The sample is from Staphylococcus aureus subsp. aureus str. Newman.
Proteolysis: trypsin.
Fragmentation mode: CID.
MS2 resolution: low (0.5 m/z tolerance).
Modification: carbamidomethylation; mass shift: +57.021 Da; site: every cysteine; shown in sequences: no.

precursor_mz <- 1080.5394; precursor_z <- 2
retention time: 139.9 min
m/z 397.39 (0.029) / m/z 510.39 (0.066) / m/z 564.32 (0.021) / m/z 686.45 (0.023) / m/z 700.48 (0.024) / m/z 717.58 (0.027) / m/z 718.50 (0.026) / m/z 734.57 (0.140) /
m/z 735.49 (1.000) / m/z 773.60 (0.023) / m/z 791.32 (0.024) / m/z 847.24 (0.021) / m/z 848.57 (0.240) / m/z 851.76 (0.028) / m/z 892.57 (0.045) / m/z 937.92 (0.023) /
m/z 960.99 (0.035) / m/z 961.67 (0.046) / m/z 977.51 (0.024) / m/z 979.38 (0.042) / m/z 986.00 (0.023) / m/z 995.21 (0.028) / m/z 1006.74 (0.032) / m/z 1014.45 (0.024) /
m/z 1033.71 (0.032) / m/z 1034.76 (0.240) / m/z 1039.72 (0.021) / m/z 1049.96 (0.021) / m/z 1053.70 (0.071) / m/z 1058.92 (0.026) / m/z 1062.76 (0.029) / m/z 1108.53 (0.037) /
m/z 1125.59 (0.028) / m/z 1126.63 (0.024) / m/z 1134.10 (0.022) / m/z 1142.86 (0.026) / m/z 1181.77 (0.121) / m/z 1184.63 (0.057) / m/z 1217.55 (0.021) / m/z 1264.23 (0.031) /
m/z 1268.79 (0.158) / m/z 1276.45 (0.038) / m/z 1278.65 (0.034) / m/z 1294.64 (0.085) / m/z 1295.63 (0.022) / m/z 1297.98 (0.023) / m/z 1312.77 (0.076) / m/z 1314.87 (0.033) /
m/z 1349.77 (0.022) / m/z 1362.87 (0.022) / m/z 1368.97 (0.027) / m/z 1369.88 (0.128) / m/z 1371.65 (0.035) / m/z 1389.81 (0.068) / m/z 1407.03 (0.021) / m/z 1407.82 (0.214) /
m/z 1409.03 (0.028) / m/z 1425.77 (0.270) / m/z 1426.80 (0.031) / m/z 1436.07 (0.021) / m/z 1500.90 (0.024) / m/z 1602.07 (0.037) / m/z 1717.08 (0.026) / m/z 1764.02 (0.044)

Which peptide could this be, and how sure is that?
LQAMDTMTSFWIPQLGGQK(+8.01)
Conf.: firm
Alternative assignments: none

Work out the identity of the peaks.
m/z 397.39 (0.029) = y4 / m/z 510.39 (0.066) = y5 / m/z 564.32 (0.021) = ? / m/z 686.45 (0.023) = ? / m/z 700.48 (0.024) = ? / m/z 717.58 (0.027) = y7-H2O / m/z 718.50 (0.026) = ? / m/z 734.57 (0.140) = ? /
m/z 735.49 (1.000) = y7 / m/z 773.60 (0.023) = ? / m/z 791.32 (0.024) = b7 / m/z 847.24 (0.021) = ? / m/z 848.57 (0.240) = y8 / m/z 851.76 (0.028) = ? / m/z 892.57 (0.045) = b8 / m/z 937.92 (0.023) = ? /
m/z 960.99 (0.035) = ? / m/z 961.67 (0.046) = b9-H2O / m/z 977.51 (0.024) = ? / m/z 979.38 (0.042) = ? / m/z 986.00 (0.023) = ? / m/z 995.21 (0.028) = ? / m/z 1006.74 (0.032) = ? / m/z 1014.45 (0.024) = ? /
m/z 1033.71 (0.032) = ? / m/z 1034.76 (0.240) = y9 / m/z 1039.72 (0.021) = ? / m/z 1049.96 (0.021) = ? / m/z 1053.70 (0.071) = ? / m/z 1058.92 (0.026) = ? / m/z 1062.76 (0.029) = ? / m/z 1108.53 (0.037) = b10-H2O /
m/z 1125.59 (0.028) = ? / m/z 1126.63 (0.024) = b10 / m/z 1134.10 (0.022) = ? / m/z 1142.86 (0.026) = ? / m/z 1181.77 (0.121) = y10 / m/z 1184.63 (0.057) = ? / m/z 1217.55 (0.021) = ? / m/z 1264.23 (0.031) = ? /
m/z 1268.79 (0.158) = y11 / m/z 1276.45 (0.038) = ? / m/z 1278.65 (0.034) = ? / m/z 1294.64 (0.085) = b11-H2O / m/z 1295.63 (0.022) = ? / m/z 1297.98 (0.023) = ? / m/z 1312.77 (0.076) = b11 / m/z 1314.87 (0.033) = ? /
m/z 1349.77 (0.022) = ? / m/z 1362.87 (0.022) = ? / m/z 1368.97 (0.027) = ? / m/z 1369.88 (0.128) = y12 / m/z 1371.65 (0.035) = ? / m/z 1389.81 (0.068) = ? / m/z 1407.03 (0.021) = ? / m/z 1407.82 (0.214) = b12-H2O /
m/z 1409.03 (0.028) = ? / m/z 1425.77 (0.270) = b12 / m/z 1426.80 (0.031) = b12 isotope / m/z 1436.07 (0.021) = ? / m/z 1500.90 (0.024) = y13 / m/z 1602.07 (0.037) = y14 / m/z 1717.08 (0.026) = y15 / m/z 1764.02 (0.044) = b15

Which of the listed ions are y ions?
y4, y5, y7, y8, y9, y10, y11, y12, y13, y14 and y15.

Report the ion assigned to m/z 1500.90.
At m/z 1500.90: y13, corresponding to the last 13 residues (MTSFWIPQLGGQK), charge 1+.